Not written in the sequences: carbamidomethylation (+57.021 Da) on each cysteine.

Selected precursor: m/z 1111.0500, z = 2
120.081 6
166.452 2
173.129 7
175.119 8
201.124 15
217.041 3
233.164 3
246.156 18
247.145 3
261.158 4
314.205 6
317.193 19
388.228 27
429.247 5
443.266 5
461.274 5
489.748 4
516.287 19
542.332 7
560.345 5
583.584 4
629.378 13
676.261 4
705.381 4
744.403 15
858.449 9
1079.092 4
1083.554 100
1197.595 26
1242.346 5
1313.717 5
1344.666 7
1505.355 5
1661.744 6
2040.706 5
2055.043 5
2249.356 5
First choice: TVIFVDSDFNPQNDLQAAAR
Probability correct: 0.99
PTMs: none
Formula: C97H149N27O33
Precursor mass error: +2.0 ppm
Bonds covered: 15 of 19
Species: Homo sapiens
Peak labels: y1 = 175.119; y2 = 246.156; y3 = 317.193; y4 = 388.228; y5 = 516.287; y6 = 629.378; y7 = 744.403; y8 = 858.449; y10 = 1083.554; y11 = 1197.595; y12 = 1344.666; y15 = 1661.744; b2 = 201.124; b3 = 314.205; b4 = 461.274; b5 = 560.345; b4-18 = 443.266; b5-18 = 542.332; a2 = 173.129; internal IF-28 = 233.164; internal FV = 247.145; internal IF = 261.158; immonium F = 120.081

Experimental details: Organism: Homo sapiens. For these spectra the fragmentation method was HCD.